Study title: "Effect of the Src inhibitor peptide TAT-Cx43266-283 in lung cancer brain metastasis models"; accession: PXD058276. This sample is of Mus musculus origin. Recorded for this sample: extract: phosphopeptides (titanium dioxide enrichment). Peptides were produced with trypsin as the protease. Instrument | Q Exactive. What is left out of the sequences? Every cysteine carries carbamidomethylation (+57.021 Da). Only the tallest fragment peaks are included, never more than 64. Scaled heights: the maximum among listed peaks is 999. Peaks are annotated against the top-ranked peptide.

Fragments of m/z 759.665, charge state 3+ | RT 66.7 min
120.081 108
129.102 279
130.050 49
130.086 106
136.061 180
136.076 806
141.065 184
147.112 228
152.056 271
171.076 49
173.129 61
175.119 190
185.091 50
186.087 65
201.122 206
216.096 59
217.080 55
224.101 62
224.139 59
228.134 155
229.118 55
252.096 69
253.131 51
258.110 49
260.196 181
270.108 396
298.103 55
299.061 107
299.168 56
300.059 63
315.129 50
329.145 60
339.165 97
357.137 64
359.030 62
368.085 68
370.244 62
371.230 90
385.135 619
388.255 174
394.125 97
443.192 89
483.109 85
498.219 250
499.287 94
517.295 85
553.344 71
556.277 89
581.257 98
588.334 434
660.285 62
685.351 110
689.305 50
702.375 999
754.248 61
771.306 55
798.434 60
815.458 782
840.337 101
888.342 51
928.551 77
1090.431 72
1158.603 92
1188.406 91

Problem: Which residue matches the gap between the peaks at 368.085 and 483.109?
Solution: They sit 115.024 apart, and that matches aspartate (D) (residue mass 115.027).

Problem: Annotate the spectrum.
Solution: 147.11 y1, 260.20 y2, 388.26 y3, 517.30 y4, 588.33 y5, 702.38 y6, 815.46 y7, 928.55 y8, 1158.60 y10, 368.09 b3, 483.11 b4, 129.10 y1-H2O, 130.09 y1-NH3, 370.24 y3-H2O, 371.23 y3-NH3, 499.29 y4-H2O, 685.35 y6-NH3, 798.43 y7-NH3, 141.07 b2-H3PO4, 270.11 b3-H3PO4, 385.14 b4-H3PO4, 498.22 b5-H3PO4, 771.31 b8-H3PO4, 186.09 internal NA, 201.12 internal DL-CO, 217.08 internal TD, 228.13 internal LN, 229.12 internal DL, 258.11 internal EQ, 299.17 internal LNA, 315.13 internal NAE, 329.15 internal AEQ, 394.13 internal YDD, 136.08 immonium Y

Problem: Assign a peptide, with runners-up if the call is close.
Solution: S[Phospho]AEDLTDGSYDDILNAEQLK - firm